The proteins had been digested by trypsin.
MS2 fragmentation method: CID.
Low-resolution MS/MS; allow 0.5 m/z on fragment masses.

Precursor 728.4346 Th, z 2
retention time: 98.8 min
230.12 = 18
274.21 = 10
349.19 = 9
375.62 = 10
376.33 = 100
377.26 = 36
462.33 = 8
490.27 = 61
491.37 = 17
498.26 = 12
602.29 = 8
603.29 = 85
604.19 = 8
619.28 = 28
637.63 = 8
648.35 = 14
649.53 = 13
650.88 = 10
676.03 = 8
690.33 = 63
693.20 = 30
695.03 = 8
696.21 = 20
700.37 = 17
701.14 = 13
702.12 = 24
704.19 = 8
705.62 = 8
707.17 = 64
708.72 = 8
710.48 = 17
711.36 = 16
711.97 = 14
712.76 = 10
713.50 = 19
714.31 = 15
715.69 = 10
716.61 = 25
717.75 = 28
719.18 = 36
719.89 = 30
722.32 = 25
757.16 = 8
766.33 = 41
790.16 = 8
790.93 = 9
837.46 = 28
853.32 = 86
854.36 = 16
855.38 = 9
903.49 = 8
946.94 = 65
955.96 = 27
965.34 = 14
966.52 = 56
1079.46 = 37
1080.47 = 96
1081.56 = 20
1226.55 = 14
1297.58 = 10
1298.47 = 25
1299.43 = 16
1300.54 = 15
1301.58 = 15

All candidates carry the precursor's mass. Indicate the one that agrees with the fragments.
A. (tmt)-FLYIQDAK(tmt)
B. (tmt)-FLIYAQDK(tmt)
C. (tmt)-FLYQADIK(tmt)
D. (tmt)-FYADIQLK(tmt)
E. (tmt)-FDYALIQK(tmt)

(tmt)-FLIYAQDK(tmt), choice B. The matched b and y ions number 8 for A, 13 for B, 7 for C, 4 for D and 4 for E.

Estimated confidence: 0.99
Fragment matches: 376.33 -> y1, 1080.47 -> b7, 853.32 -> y5, 603.29 -> b3, 690.33 -> y4, 490.27 -> b2, 966.52 -> y6, 766.33 -> b4, 1079.46 -> y7, 719.18 -> prec-H2O(2+), 837.46 -> b5, 619.28 -> y3, 1081.56 -> b7 isotope, 854.36 -> y5 isotope, 349.19 -> a1, 462.33 -> a2, 604.19 -> b3 isotope, 602.29 -> y3-NH3